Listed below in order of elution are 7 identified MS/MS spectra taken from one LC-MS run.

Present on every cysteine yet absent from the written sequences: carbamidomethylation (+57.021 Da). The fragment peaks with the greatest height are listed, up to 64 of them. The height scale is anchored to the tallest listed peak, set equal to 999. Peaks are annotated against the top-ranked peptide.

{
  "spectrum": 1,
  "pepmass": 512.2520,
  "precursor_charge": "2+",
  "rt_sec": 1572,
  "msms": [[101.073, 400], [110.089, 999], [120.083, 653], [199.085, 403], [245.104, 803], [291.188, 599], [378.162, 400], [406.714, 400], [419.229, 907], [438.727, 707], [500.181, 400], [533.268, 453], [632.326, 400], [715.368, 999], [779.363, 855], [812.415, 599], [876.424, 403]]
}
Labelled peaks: 419.229 [y4+]; 533.268 [y5+ +N]; 632.326 [y6+ +V]; 779.363 [y7+ +M(+15.99)]; 876.424 [y8+ +P]; 120.083 [immonium F]
Top hit: FPM(+15.99)VNQGSK
Estimated probability: 99%
Modified residues: oxidation on M3

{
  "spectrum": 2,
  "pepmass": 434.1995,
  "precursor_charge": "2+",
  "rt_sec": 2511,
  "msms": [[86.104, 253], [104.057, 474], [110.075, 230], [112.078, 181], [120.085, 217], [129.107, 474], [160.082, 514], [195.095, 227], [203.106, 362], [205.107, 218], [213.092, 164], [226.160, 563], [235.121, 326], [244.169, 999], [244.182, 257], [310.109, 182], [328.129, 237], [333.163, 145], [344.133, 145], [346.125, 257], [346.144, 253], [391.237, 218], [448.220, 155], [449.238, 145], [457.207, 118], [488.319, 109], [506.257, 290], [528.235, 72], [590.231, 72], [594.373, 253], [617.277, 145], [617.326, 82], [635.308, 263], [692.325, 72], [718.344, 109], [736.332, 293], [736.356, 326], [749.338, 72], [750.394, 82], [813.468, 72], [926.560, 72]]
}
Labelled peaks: 244.169 [y2+ +PK]; 391.237 [y3+ +F]; 635.308 [y5+ +ED]; 736.356 [y6+ +T]; 718.344 [y6-H2O+]; 344.133 [b3-H2O+]; 346.125 [internal TED]
Top hit: MTEDFPK
Estimated probability: 99%
Modified residues: none; Source protein: Lon protease (lon, P55995)

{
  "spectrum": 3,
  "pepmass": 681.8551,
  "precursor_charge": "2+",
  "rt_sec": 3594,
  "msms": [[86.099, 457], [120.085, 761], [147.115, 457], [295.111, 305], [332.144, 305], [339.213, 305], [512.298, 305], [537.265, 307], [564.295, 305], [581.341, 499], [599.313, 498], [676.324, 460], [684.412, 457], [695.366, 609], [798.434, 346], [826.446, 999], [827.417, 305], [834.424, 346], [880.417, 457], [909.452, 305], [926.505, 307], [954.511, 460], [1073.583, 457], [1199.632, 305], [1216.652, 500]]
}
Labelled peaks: 147.115 [y1+ +K]; 537.265 [y4+ +QFD]; 512.298 [b4+]; 826.446 [b7+ +SLN]; 954.511 [b8+ +Q]; 86.099 [immonium L/I]
Top hit: RLNQSLNQFDK
Estimated probability: 90%
Modified residues: none

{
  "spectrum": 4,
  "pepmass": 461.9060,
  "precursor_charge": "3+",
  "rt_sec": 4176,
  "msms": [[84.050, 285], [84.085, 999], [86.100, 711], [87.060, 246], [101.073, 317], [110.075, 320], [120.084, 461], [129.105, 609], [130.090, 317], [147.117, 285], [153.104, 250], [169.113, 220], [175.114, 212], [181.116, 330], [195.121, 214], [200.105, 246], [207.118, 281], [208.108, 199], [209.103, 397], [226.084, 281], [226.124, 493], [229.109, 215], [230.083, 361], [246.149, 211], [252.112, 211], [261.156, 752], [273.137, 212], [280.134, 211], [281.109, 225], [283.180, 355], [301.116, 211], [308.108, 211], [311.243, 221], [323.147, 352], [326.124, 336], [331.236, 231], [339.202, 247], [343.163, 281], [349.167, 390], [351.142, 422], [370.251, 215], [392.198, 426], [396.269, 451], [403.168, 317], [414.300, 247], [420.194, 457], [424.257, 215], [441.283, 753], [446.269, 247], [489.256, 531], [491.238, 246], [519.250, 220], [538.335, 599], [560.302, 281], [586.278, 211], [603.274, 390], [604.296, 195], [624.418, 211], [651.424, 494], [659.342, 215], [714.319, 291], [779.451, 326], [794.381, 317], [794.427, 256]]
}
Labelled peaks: 331.236 [y3+ +AIK]; 446.269 [y4+ +D]; 560.302 [y5+ +N]; 420.194 [b4+]; 491.238 [b5+ +A]; 403.168 [b4-NH3+]; 120.084 [immonium F]
Top hit: APNHAVSFNDAIK
Estimated probability: 90%
Modified residues: none; Source protein: GlutamylGlutaminyl-tRNA synthetase (gltX2, O25360)

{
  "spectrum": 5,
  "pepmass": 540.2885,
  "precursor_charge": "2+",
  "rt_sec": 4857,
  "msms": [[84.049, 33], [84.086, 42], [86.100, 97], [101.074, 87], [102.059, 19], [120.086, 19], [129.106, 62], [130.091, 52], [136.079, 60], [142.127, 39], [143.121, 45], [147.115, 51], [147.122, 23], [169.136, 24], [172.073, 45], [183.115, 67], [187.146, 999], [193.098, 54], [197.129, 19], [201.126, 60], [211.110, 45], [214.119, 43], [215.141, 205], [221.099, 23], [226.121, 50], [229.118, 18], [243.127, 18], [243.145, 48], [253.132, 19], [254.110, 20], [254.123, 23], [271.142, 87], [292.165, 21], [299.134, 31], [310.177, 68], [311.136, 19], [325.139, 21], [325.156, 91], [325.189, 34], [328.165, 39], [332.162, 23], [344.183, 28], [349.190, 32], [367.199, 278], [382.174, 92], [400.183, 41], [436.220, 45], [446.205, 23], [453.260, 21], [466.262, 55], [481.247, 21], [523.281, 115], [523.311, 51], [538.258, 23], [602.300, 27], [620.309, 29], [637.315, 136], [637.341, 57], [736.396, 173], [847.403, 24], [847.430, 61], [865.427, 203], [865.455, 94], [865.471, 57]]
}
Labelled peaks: 147.115 [y1+ +K]; 310.177 [y2+ +Y]; 367.199 [y3+ +G]; 466.262 [y4+ +V]; 523.281 [y5+ +G]; 637.341 [y6+ +N]; 736.396 [y7+ +V]; 865.455 [y8+ +E]; 215.141 [b2+ +TL]; 344.183 [b3+ +E]; 292.165 [y2-H2O+]; 349.190 [y3-H2O+]; 620.309 [y6-NH3+]; 847.430 [y8-H2O+]; 481.247 [y9-NH3++]; 197.129 [b2-H2O+]; 187.146 [a2+]; 172.073 [internal NG]; 201.126 [internal EV-CO]; 211.110 [internal EV-H2O]; 214.119 [internal VN]; 229.118 [internal EV]; 271.142 [internal VNG]; 328.165 [internal NGVG]; 400.183 [internal EVNG]
Top hit: TLEVNGVGYK
Estimated probability: 99%
Modified residues: none; Source protein: Large ribosomal subunit protein uL6 (rplF, P56034)

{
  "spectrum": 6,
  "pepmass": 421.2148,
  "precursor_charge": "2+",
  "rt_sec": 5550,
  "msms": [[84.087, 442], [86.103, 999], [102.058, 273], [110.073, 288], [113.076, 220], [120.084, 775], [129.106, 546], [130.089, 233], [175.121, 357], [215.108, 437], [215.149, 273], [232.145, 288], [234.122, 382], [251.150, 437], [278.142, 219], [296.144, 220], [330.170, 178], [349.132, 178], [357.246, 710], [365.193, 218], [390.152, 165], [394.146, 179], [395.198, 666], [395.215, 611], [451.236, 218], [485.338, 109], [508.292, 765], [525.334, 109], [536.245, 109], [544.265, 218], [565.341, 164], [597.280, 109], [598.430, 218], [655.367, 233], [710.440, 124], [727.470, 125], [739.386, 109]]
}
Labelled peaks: 175.121 [y1+ +R]; 232.145 [y2+ +G]; 395.198 [y3+ +Y]; 508.292 [y4+ +L]; 655.367 [y5+ +F]; 120.084 [immonium F]
Top hit: EGFLYGR
Estimated probability: 99%
Modified residues: none; Source protein: Succinyl-diaminopimelate desuccinylase (dapE, O25002)

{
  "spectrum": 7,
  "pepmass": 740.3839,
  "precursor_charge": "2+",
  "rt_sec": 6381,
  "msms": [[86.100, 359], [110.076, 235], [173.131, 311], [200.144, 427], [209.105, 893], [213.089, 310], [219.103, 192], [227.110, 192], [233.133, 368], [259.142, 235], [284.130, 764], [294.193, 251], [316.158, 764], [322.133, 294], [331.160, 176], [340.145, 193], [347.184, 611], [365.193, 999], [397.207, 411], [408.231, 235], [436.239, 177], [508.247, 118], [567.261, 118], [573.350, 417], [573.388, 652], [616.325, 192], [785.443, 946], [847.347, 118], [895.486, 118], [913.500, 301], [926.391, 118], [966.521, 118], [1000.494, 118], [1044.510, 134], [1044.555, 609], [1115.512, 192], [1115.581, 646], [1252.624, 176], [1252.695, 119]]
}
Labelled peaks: 785.443 [y7+]; 913.500 [y8+ +Q]; 1044.555 [y9+ +M]; 1115.581 [y10+ +A]; 1252.624 [y11+ +H]; 365.193 [b3+ +NIH]; 436.239 [b4+ +A]; 567.261 [b5+ +M]; 259.142 [y2-NH3+]; 895.486 [y8-H2O+]; 347.184 [b3-H2O+]; 408.231 [a4+]; 397.207 [internal PDAI]
Top hit: NIHAMQPDAIITR
Estimated probability: 90%
Modified residues: none; Source protein: Aspartate carbamoyltransferase catalytic subunit (pyrB, O25716)

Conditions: The protease used was trypsin.